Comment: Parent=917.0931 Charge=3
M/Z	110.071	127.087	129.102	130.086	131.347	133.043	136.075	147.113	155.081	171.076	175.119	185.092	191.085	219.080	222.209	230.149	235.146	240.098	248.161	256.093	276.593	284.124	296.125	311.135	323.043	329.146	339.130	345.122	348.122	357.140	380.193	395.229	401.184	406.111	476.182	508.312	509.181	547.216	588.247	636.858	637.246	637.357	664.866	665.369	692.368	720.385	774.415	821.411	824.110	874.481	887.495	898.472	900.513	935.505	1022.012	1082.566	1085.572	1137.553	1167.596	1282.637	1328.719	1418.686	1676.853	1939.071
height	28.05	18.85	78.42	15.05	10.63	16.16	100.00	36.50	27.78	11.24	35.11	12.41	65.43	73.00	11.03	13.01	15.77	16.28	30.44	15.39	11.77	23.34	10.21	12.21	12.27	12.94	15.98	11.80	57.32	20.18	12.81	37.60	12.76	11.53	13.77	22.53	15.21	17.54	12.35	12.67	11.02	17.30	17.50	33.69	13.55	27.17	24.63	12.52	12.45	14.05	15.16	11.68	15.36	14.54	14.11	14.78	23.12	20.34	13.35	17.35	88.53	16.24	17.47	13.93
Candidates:
- M(ox)AEQAC(cam)TTYGYEPSEKLHEIFTK - 55%
- M(ox)AEQAC(cam)TTYGYQPSEKLHEIFTK isolated at M+1 - 35%
Assignments for the first candidate: 110.071 is Imm-H | 129.102 is y1-H2O | 130.086 is y1-NH3 | 133.043 is Imm-C(cam) | 136.075 is Imm-Y | 147.113 is y1 | 155.081 is b2-CH4SO | 185.092 is internal PS | 191.085 is a2 | 219.080 is b2 | 230.149 is y2-H2O | 248.161 is y2 | 284.124 is b3-CH4SO | 311.135 is internal AEQ-H2O | 329.146 is internal AEQ | 348.122 is b3 | 380.193 is internal LHE | 395.229 is y3 | 476.182 is b4 | 508.312 is y4 | 547.216 is b5 | 637.357 is y5 | 664.866 is y11++ | 692.368 is internal PSEKLH | 720.385 is y12-H2O++ | 774.415 is y6 | 887.495 is y7 | 1022.012 is y17++ | 1137.553 is y19++ | 1328.719 is y11

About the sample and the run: Material from Prevotella intermedia ATCC 25611 = DSM 20706 was analysed. Conditions of this sample: strain: ATCC 25611; medium: brain-heart infusion and tryptic soy broth with hemin, vitamin K and cysteine; time: 24 h growth. Proteins were subjected to digestion with trypsin. The peptides were measured on Orbitrap Fusion Lumos.